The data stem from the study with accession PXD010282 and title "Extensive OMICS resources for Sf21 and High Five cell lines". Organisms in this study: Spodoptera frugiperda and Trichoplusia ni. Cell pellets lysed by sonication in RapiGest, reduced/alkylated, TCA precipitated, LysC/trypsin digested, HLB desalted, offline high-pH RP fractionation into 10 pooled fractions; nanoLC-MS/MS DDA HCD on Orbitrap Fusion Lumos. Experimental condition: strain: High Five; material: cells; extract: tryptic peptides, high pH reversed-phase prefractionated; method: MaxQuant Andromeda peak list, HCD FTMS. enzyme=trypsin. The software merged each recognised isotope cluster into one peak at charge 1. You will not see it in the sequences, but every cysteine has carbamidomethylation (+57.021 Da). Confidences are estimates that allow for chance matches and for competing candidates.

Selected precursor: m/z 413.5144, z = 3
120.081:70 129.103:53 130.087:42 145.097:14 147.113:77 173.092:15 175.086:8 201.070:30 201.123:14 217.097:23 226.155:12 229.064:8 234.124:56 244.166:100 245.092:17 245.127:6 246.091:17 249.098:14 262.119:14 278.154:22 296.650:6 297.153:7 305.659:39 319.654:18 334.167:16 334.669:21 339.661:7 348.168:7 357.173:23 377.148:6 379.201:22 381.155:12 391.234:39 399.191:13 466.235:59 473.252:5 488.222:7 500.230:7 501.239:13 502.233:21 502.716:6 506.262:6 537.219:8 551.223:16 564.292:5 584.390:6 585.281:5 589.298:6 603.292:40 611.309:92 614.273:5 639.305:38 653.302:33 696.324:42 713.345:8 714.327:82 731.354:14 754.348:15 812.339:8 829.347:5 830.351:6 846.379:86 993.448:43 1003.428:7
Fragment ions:
mz,ion
846.379,y(7)
714.327,y(6)-NH3
147.113,y(1)
120.081,immonium F
466.235,y(4)
234.124,int. NF-CO
129.103,y(1)-H2O
993.448,y(8)
130.087,y(1)-NH3
603.292,y(5)
357.173,y(6)-H2O^2
278.154,y(2)
379.201,y(3)
246.091,b(2)
262.119,int. NF
731.354,y(6)
381.155,int. DQH
713.345,y(6)-H2O
229.064,b(2)-NH3
488.222,y(8)-H2O^2
377.148,int. NFD
585.281,y(5)-H2O
829.347,y(7)-NH3
Call: MNFDQHSTMK, probability 0.99
Calculated mass: 1237.5220 Da | Precursor error: -0.5 ppm | Explained intensity: 50% | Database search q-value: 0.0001 | Organism: Trichoplusia ni | Observed mass: 1237.521 Da | Residues the ladder does not order: M1-N2